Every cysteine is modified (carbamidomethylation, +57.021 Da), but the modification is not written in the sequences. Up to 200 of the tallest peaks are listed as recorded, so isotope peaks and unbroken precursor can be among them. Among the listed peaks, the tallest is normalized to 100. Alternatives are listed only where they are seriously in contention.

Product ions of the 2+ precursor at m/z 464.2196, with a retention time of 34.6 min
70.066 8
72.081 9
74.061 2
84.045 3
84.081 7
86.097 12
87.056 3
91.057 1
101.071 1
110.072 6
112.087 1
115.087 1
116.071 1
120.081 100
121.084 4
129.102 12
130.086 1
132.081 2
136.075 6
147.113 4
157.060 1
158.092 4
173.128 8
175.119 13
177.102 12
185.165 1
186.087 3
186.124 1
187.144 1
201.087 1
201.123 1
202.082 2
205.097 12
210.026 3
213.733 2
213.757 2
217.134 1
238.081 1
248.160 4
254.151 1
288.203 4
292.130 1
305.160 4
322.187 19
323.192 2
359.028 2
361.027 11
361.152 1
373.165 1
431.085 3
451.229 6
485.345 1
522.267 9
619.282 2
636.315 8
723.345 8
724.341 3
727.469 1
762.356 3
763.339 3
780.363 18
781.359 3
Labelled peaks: y1 (175.119) | y2 (322.187) | y3 (451.229) | y4 (522.267) | y5 (636.315) | y6 (723.345) | y7 (780.363) | b2 (205.097) | b3 (292.130) | y1-NH3 (158.092) | y2-NH3 (305.160) | y5-NH3 (619.282) | y7-H2O (762.356) | y7-NH3 (763.339) | a2 (177.102) | internal NA (186.087) | internal AE (201.087) | internal SN (202.082) | imm. E-H2O (84.045) | imm. N (87.056) | imm. R-NH3 (112.087) | imm. F (120.081) | imm. F M+1 (121.084) | y2 M+1 (323.192) | y7 M+1 (781.359)
Top hit: FGSNAEFR
Confidence: 99%
Also possible: none close
Elemental formula: C41H58N12O13
Calculated monoisotopic mass: 926.4246 Da
Error: +0.0 ppm
Matched intensity: 65%
Bonds covered: 7 of 7
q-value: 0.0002
From protein: VWFD domain-containing protein (DPMN_085264, A0A9D3YFR2)
Species: Dreissena polymorpha
Order not fixed by the main ion series: none

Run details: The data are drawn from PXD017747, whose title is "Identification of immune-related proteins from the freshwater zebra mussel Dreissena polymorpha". The sample material stems from Dreissena polymorpha. Cleavage enzyme: trypsin. Acquisition was done on Q Exactive HF.